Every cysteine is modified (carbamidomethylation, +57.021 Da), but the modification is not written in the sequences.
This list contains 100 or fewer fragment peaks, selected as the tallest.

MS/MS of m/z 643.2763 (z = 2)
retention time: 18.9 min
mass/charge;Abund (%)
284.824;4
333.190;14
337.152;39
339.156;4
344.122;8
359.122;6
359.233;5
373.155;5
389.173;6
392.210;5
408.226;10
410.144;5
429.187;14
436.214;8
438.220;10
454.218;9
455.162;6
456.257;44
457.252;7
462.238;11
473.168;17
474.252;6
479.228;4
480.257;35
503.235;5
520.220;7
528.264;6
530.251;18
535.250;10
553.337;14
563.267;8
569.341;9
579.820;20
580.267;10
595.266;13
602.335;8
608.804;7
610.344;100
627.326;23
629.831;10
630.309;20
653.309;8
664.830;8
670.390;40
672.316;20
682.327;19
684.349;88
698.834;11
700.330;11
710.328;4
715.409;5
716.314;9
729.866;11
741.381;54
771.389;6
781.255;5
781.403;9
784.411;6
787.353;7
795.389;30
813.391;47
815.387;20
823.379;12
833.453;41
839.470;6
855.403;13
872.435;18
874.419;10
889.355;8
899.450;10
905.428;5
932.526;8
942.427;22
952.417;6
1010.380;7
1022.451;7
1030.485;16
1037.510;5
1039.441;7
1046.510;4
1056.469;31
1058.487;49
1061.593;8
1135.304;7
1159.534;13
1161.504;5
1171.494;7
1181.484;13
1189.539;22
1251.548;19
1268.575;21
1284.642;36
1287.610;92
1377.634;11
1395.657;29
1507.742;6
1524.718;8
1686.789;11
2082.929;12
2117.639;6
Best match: NDNEEGFFSAR (99%)
Elemental formula: C54H76N16O21
Calculated monoisotopic mass: 1284.5371 Da
Mass error: +0.7 ppm
Explained intensity: 22%
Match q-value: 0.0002
Source protein: Fibrinogen beta chain (FGB, P02675)
Position in protein: 34-44
Organism: Homo sapiens
Peptide ends: one end was not made by the enzyme
Fragment assignments: 333.190 (y3), 480.257 (y4), 627.326 (y5), 684.349 (y6), 813.391 (y7), 942.427 (y8), 1056.469 (y9), 1171.494 (y10), 344.122 (b3), 473.168 (b4), 462.238 (y4-H2O), 795.389 (y7-H2O), 1039.441 (y9-NH3), 520.220 (y9-NH3++), 359.122 (int DNE)

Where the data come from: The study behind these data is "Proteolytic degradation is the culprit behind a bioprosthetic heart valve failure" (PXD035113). The sample was taken from Homo sapiens. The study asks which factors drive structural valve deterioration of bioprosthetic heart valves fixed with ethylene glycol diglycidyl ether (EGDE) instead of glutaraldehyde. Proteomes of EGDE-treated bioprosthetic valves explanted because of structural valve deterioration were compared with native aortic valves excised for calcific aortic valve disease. Enzymatic digestion was performed using trypsin. MS instrument: maXis.